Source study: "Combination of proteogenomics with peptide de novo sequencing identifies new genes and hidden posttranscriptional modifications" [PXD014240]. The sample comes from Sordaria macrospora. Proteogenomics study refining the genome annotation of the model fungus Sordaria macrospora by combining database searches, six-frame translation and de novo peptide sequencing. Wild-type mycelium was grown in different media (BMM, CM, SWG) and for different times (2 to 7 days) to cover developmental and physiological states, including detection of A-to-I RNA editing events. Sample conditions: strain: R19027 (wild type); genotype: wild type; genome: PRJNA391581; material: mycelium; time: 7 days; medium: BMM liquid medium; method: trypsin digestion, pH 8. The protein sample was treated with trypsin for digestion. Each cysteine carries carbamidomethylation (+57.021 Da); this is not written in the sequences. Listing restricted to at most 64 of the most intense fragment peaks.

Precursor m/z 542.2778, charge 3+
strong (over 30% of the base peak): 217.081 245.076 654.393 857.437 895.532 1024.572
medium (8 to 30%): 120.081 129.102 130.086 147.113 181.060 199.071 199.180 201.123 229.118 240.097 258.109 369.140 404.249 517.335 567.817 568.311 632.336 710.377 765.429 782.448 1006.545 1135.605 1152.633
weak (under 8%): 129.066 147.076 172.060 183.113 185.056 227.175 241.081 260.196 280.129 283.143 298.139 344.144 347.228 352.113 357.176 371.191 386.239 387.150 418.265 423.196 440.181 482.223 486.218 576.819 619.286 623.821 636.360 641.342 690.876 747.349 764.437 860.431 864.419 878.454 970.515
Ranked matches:
- DEVEQELQHLGSLK (0.99)
Mods: none
Theoretical neutral mass: 1623.8104 Da
Mass error: +0.7 ppm
Bonds covered: 12 of 13
Species: Sordaria macrospora
Measured neutral mass: 1623.812 Da
Fragment assignments:
y1-H2O	129.102
y1-NH3	130.086
y1	147.113
SL-H2O internal	183.113
SL internal	201.123
a2	217.081
EV internal	229.118
EQ-H2O internal	240.097
b2	245.076
EQ internal	258.109
y2	260.196
b3	344.144
y3	347.228
VEQ internal	357.176
EQE-H2O internal	369.140
QEL internal	371.191
y4-H2O	386.239
EQE internal	387.150
y4	404.249
EVEQ internal	486.218
y5	517.335
y10-H2O^2+	567.817
y10-NH3^2+	568.311
y10^2+	576.819
y11-H2O^2+	632.336
y11^2+	641.342
y6	654.393
y12^2+	690.876
y7-H2O	764.437
y7-NH3	765.429
y7	782.448
y8	895.532
y9	1024.572
y10-NH3	1135.605
y10	1152.633